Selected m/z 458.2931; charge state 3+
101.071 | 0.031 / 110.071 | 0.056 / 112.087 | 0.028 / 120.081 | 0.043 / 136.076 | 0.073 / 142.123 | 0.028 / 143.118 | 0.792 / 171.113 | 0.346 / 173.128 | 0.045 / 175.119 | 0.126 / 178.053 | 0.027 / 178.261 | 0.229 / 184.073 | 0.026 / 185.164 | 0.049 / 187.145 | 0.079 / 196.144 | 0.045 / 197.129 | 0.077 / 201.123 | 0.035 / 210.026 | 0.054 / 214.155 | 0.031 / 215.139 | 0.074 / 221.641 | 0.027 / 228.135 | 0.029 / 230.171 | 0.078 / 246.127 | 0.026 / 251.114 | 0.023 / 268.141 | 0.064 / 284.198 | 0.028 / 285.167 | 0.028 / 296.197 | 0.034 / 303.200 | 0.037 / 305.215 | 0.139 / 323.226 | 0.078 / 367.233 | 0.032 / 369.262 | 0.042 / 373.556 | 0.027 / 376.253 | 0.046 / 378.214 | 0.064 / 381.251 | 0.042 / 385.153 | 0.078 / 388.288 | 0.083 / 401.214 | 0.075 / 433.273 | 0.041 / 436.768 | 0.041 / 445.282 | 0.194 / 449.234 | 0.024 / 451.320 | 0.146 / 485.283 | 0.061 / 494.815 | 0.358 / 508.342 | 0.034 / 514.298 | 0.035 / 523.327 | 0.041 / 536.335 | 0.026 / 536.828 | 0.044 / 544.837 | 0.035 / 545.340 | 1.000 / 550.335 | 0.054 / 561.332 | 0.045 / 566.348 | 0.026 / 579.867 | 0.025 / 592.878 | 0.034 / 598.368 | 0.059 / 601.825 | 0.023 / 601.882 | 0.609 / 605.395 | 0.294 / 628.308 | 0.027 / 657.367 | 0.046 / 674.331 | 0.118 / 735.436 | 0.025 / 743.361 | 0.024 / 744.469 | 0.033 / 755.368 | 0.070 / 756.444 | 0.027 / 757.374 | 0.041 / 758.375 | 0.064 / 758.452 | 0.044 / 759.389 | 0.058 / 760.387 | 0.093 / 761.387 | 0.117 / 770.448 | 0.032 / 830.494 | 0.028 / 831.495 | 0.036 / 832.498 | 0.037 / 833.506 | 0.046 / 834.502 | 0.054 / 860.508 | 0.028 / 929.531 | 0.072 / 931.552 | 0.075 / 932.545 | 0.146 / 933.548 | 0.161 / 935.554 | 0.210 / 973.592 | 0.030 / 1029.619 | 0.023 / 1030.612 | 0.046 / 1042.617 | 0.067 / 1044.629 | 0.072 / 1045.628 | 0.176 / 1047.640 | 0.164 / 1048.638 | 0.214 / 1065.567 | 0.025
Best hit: AVITVQRPGK[TMTpro]
Confidence: near certain
PTMs: a TMTpro tag on K10
Molecular formula: C55[13C]7H110N16[15N]2O16
Mass error: +3.8 ppm
Share of listed intensity explained: 52%
Precursor neutral mass: 1371.857 Da
Residues whose order the peaks leave open: A1-V2
Annotation: 101.071 immonium Q, 112.087 immonium R-NH3, 143.118 a2, 171.113 b2, 173.128 TV-CO internal, 187.145 IT-CO internal, 197.129 IT-H2O internal, 201.123 TV internal, 215.139 IT internal, 228.135 VQ internal, 284.198 b3, 285.167 QR internal, 303.200 y3^2+, 305.215 intact tag, 367.233 b4-H2O, 381.251 y4^2+, 436.768 y5-NH3^2+, 445.282 y5^2+, 451.320 y1, 485.283 TVQR internal, 494.815 y6^2+, 508.342 y2, 536.335 y7-H2O^2+, 536.828 y7-NH3^2+, 545.340 y7^2+, 592.878 y8-H2O^2+, 601.882 y8^2+, 605.395 y3, 744.469 y4-NH3

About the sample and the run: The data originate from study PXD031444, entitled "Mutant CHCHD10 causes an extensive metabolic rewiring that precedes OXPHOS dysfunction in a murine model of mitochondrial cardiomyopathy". The specimen is from Mus musculus. The protease used was trypsin. Setup: Orbitrap Fusion Lumos, HCD.